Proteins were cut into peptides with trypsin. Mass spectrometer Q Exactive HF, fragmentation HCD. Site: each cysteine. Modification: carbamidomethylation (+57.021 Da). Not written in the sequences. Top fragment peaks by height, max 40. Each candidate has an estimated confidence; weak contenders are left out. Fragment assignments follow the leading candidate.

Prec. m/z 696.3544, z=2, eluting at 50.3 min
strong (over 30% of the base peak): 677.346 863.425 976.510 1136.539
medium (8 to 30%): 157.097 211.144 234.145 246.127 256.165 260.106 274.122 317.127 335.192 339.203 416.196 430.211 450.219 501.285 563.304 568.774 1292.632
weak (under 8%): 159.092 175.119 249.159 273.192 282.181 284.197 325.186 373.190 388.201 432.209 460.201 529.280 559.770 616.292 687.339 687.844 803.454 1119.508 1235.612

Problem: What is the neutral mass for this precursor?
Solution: Applying (m/z − 1.00728) × 2 yields 1390.694 Da.

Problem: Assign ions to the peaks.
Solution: 863.425 y7; 1136.539 y9; 976.510 y8; 677.346 y6; 450.219 y4; 317.127 int(GVC); 335.192 y3; 157.097 b2; 246.127 int(CL-CO); 1292.632 y11; 430.211 int(GVCL); 256.165 b3; 260.106 int(VC); 416.196 b4; 568.774 y9^2+; 563.304 y5; 274.122 int(CL); 501.285 a5; 234.145 y2; 388.201 a4; 159.092 Imm-W; 529.280 b5; 687.844 p-NH3^2+; 1235.612 y10; 373.190 int(VCL); 1119.508 y9-NH3; 460.201 int(CLW); 559.770 y9-H2O^2+; 432.209 y4-H2O

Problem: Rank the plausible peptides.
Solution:
  VGVCLWNIDTSK [99%]

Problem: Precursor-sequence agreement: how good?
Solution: Computed m/z 696.3530, giving +2.0 ppm error.

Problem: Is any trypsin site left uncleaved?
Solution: None were missed.

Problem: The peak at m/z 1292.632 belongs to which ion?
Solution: The ion y11 accounts for m/z 1292.632: the last 11 residues (GVCLWNIDTSK), charge 1+.

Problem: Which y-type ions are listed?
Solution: y2, y3, y4, y5, y6, y7, y8, y9, y10 and y11.